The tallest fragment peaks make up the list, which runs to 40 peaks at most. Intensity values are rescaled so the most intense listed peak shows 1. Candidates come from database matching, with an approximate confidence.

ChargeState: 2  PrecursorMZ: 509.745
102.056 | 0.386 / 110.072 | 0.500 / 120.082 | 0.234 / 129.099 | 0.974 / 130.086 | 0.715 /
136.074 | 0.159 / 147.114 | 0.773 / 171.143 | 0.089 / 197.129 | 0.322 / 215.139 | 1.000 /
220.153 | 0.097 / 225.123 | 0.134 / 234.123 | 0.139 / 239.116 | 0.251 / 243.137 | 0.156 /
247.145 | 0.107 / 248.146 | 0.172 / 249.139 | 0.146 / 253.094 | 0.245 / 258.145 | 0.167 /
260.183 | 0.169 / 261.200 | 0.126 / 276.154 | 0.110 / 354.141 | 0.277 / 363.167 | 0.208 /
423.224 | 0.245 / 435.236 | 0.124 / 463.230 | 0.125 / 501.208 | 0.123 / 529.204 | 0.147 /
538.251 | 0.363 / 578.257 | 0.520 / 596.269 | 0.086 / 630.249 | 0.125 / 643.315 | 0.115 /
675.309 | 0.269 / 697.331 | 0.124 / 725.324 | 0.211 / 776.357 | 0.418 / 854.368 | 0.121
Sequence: ELTHDFEK
ID confidence: almost certain
PTMs: none; Explained intensity: 72%; Bond coverage: 6 of 7; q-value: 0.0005; Measured neutral mass: 1017.475 Da
Explained peaks: {"102.056": "a1+", "110.072": "imm. H", "120.082": "imm. F", "130.086": "y1-NH3+", "147.114": "y1+", "215.139": "a2+", "225.123": "b2-H2O+", "239.116": "internal TH", "243.137": "b2+", "253.094": "internal HD", "258.145": "y2-H2O+", "276.154": "y2+", "354.141": "internal THD", "363.167": "b6-H2O++", "423.224": "y3+", "463.230": "b4-H2O+", "501.208": "internal THDF", "529.204": "internal HDFE", "538.251": "y4+", "578.257": "b5-H2O+", "596.269": "b5+", "675.309": "y5+", "725.324": "b6-H2O+", "776.357": "y6+", "854.368": "b7-H2O+"}

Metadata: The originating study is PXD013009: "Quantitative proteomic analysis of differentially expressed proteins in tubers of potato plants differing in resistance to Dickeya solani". Sample origin: Solanum tuberosum. Recorded for this sample: material: tuber tissue. Enzyme used for proteolysis: trypsin. The instrument used was Q Exactive.